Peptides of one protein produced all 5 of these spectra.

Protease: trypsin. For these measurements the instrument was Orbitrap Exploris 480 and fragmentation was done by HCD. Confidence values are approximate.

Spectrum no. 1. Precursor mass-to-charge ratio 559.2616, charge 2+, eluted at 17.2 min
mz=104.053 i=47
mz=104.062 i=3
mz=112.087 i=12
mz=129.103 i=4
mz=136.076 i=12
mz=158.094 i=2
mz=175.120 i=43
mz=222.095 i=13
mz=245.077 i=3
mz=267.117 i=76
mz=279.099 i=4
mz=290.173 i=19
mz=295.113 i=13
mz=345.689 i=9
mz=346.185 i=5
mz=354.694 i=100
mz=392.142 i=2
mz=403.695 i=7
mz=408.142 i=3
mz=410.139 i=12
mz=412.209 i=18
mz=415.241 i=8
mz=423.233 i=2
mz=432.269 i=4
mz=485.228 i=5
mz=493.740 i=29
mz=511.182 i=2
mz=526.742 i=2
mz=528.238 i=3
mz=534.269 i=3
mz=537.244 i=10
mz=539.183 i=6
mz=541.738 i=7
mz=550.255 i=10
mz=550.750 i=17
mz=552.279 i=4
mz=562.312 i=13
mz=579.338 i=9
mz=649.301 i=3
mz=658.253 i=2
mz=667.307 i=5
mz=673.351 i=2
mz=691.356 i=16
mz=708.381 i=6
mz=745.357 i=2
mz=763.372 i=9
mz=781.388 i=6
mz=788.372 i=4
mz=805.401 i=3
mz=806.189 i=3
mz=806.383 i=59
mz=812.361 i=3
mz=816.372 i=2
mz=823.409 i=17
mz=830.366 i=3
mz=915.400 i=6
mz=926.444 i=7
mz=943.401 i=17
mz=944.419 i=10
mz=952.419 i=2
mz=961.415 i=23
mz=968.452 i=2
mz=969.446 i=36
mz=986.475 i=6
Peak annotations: 175.120 (y1), 432.269 (y3), 579.338 (y4), 290.173 (y4^2), 708.381 (y5), 354.694 (y5^2), 823.409 (y6), 412.209 (y6^2), 986.475 (y7), 493.740 (y7^2), 295.113 (b2), 410.139 (b3), 539.183 (b4), 943.401 (b7), 158.094 (y1-17), 415.241 (y3-17), 562.312 (y4-17), 691.356 (y5-17), 345.689 (y5-18^2), 346.185 (y5-17^2), 805.401 (y6-18), 806.383 (y6-17), 403.695 (y6-17^2), 969.446 (y7-17), 485.228 (y7-17^2), 267.117 (a2), 550.255 (p-18^2), 550.750 (p-17^2), 245.077 (DE internal), 279.099 (YD internal), 408.142 (YDE internal), 534.269 (EFTR internal), 104.053 (immonium M), 112.087 (immonium R-17), 136.076 (immonium Y)
Hits:
- MYDEFTRR 0.99

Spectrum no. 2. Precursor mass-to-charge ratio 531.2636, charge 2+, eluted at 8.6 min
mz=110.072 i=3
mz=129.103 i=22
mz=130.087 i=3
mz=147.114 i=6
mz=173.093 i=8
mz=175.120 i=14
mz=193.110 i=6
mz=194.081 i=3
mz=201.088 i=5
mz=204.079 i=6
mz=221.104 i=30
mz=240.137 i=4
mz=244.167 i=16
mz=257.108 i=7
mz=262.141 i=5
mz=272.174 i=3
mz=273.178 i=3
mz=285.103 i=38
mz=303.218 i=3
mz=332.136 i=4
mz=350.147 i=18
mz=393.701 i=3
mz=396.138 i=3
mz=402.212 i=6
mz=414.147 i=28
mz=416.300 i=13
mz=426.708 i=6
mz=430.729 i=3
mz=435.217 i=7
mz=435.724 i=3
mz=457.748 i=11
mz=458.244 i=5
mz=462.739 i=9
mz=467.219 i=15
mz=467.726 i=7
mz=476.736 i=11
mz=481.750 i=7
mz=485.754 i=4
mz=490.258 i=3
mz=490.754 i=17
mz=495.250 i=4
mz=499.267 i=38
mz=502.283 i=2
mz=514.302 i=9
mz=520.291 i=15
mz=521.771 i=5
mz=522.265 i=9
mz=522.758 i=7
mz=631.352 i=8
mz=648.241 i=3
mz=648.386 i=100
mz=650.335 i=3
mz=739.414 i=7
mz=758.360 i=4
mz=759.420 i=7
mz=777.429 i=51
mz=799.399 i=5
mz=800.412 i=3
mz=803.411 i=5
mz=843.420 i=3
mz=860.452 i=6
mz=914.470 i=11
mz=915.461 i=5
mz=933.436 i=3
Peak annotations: 147.114 (y1), 303.218 (y2), 648.386 (y5), 777.429 (y6), 457.748 (y7^2), 285.103 (b2), 414.147 (b3), 129.103 (y1-18), 130.087 (y1-17), 759.420 (y6-18), 221.104 (b2-64), 350.147 (b3-64), 396.138 (b3-18), 257.108 (a2), 499.267 (p-64^2), 522.265 (p-18^2), 522.758 (p-17^2), 502.283 (PTFR internal), 110.072 (immonium H)
Hits:
- M[Oxidation]HEPTFRK 0.90

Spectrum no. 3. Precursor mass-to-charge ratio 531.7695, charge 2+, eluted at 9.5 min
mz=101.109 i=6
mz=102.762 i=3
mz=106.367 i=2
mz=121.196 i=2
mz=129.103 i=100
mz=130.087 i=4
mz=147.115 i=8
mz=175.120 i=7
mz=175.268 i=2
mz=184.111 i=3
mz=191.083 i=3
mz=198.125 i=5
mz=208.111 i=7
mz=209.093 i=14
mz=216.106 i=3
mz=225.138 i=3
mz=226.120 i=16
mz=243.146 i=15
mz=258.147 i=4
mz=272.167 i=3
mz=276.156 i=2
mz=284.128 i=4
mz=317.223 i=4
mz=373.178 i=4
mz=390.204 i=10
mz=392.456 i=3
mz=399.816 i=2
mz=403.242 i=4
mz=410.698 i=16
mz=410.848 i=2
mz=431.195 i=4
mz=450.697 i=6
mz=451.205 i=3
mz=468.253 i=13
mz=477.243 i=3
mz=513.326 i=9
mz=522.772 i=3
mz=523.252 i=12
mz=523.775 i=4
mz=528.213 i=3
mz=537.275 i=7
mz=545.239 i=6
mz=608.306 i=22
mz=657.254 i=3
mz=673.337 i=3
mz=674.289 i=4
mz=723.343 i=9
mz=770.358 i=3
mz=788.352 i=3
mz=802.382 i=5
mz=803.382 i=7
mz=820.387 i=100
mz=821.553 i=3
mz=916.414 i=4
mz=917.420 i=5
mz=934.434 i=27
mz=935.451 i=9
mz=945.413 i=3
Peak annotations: 147.115 (y1), 276.156 (y2), 390.204 (y3), 537.275 (y4), 608.306 (y5), 723.343 (y6), 820.387 (y7), 410.698 (y7^2), 934.434 (y8), 243.146 (b2), 673.337 (b6), 916.414 (b8), 129.103 (y1-18), 130.087 (y1-17), 258.147 (y2-18), 373.178 (y3-17), 802.382 (y7-18), 917.420 (y8-17), 225.138 (b2-18), 226.120 (b2-17), 770.358 (b7-17), 101.109 (a1), 522.772 (p-18^2), 523.252 (p-17^2), 284.128 (PDA internal), 431.195 (PDAF internal), 545.239 (PDAFN internal)
Hits:
- KNPDAFNEK 0.99

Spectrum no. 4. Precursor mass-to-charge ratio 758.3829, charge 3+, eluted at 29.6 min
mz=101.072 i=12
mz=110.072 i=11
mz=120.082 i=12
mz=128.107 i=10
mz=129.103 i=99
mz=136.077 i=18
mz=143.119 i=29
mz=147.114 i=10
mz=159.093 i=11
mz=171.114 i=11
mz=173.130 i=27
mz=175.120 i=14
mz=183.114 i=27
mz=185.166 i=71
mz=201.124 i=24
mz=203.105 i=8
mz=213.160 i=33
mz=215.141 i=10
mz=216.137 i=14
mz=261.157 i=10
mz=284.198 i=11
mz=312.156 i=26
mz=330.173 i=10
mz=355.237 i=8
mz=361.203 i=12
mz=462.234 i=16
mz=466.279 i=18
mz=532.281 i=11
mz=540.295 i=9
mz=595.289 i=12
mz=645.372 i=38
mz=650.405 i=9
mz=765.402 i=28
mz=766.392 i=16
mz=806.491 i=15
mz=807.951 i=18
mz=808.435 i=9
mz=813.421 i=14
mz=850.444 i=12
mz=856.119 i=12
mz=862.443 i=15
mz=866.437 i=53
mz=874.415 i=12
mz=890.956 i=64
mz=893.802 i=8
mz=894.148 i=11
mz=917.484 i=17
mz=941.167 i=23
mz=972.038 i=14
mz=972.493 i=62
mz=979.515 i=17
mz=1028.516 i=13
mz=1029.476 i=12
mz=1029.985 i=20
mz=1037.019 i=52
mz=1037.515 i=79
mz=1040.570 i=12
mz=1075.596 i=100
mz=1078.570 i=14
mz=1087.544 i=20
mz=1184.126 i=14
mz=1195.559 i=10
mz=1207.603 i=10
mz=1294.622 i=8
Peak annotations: 175.120 (y1), 595.289 (y4), 765.402 (y6), 866.437 (y7), 979.515 (y8), 1078.570 (y9), 862.443 (y15^2), 890.956 (y16^2), 972.493 (y17^2), 1037.019 (y18^2), 1087.544 (y19^2), 201.124 (b2), 330.173 (b3), 1195.559 (b11), 1294.622 (b12), 1028.516 (y18-17^2), 183.114 (b2-18), 312.156 (b3-18), 173.130 (a2), 101.072 (immonium Q), 136.077 (immonium Y), 1037.515 (y18^2 iso1)
Hits:
- VTEYGGGRYPDVITGLQYER 0.99
Probably co-isolated: LVAALQATDAHGVATPAGWKPGDGVLAPPPR, 4+, precursor 759.17. Ions: 213.160 (b2), 284.198 (b3), 355.237 (b4), 466.279 (y4), 650.405 (y6), 806.491 (y8), 1075.596 (y11)

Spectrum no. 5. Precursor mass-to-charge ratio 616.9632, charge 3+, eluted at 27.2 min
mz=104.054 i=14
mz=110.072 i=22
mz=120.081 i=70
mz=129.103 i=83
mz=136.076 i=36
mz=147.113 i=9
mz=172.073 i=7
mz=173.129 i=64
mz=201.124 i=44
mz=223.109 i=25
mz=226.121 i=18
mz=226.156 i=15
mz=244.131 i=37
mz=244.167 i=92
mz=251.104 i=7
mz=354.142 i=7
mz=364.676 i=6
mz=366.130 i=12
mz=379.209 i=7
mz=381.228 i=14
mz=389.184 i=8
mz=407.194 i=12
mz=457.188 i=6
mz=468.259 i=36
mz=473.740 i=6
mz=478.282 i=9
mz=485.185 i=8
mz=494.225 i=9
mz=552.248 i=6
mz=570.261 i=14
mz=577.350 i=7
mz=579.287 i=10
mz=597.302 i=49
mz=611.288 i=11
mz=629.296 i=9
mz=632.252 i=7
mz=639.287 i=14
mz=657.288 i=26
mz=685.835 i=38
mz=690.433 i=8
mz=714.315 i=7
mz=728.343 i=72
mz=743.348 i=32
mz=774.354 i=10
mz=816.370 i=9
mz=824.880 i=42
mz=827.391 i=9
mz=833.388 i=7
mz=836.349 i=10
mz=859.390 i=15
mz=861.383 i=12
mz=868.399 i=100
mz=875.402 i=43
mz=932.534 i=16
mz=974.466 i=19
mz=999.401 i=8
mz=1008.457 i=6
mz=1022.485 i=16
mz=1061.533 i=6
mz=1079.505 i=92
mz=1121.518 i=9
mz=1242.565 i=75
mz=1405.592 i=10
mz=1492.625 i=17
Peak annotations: 147.113 (y1), 244.167 (y2), 381.228 (y3), 468.259 (y4), 597.302 (y5), 728.343 (y6), 364.676 (y6^2), 1022.485 (y8), 1079.505 (y9), 1242.565 (y10), 685.835 (y11^2), 743.348 (y12^2), 824.880 (y13^2), 868.399 (y14^2), 201.124 (b2), 827.391 (b7), 974.466 (b8), 129.103 (y1-18), 226.156 (y2-18), 226.121 (y4-17^2), 579.287 (y5-18), 816.370 (y13-17^2), 859.390 (y14-18^2), 173.129 (a2), 611.288 (p-17^3), 223.109 (SY-28 internal), 244.131 (DK internal), 251.104 (SY internal), 354.142 (ESH internal), 366.130 (SYD internal), 407.194 (YDK internal), 485.185 (MESH internal), 494.225 (SYDK internal), 570.261 (YDKY internal), 104.054 (immonium M), 110.072 (immonium H), 120.081 (immonium F), 136.076 (immonium Y)
Hits:
- ISYDKYGFFMESHPK 0.99
Probably co-isolated: GNEGGGALVVGFR, 2+, precursor 616.83. Ions: 172.073 (b2), 379.209 (y3), 478.282 (y4), 577.350 (y5), 690.433 (y6), 932.534 (y10)

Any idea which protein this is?
Disulfide reductase (C3Y92_00565, A0A4P6HJ47, Solidesulfovibrio carbinolicus).

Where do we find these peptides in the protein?
MHEPTFRK (72-79), KNPDAFNEK (256-264), VTEYGGGRYPDVITGLQYER (340-359), MYDEFTRR (438-445), ISYDKYGFFMESHPK (510-524).

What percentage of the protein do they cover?
9% of the protein: 60 of 652 residues.